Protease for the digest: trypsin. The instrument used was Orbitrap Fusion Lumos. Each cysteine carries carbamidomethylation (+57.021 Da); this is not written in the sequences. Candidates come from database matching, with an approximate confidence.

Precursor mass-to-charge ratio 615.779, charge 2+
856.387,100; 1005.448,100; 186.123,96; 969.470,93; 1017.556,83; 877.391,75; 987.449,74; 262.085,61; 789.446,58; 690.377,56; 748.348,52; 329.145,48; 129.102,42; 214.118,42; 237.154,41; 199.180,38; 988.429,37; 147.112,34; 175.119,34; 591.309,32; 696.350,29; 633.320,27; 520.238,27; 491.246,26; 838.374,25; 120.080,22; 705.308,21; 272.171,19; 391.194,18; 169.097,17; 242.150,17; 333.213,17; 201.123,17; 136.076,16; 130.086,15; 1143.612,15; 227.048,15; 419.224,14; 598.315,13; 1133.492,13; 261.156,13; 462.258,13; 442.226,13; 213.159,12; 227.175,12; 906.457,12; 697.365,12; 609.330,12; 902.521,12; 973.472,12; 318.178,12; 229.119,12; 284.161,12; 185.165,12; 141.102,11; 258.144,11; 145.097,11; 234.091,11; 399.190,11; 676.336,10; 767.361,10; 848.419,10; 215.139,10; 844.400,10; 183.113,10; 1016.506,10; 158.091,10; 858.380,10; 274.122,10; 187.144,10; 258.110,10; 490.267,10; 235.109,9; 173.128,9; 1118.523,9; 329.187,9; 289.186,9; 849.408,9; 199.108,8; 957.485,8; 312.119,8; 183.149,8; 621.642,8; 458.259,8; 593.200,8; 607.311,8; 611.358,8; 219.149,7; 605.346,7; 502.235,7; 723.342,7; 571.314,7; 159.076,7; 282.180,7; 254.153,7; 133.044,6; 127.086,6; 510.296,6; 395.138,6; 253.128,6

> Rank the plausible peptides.
TCICSFESVK
Est. probability: 99%

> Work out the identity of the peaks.
- y7, 856.387
- y8, 969.470
- b2, 262.085
- y1-H2O, 129.102
- y1, 147.112
- y5-H2O, 591.309
- y6, 696.350
- y7-H2O, 838.374
- Imm-F, 120.080
- y3, 333.213
- y1-NH3, 130.086
- y4, 462.258
- y5, 609.330
- a2, 234.091
- Imm-C(cam), 133.044
- int(CSF), 395.138
Apparently also in the isolation window: NVDIVVTATGNK, charge 2, m/z 615.84; its peaks: b2 214.118, y2 261.156, y3 318.178, b3 329.145, y4 419.224, b4 442.226, y7 690.377, y8 789.446, y10 1017.556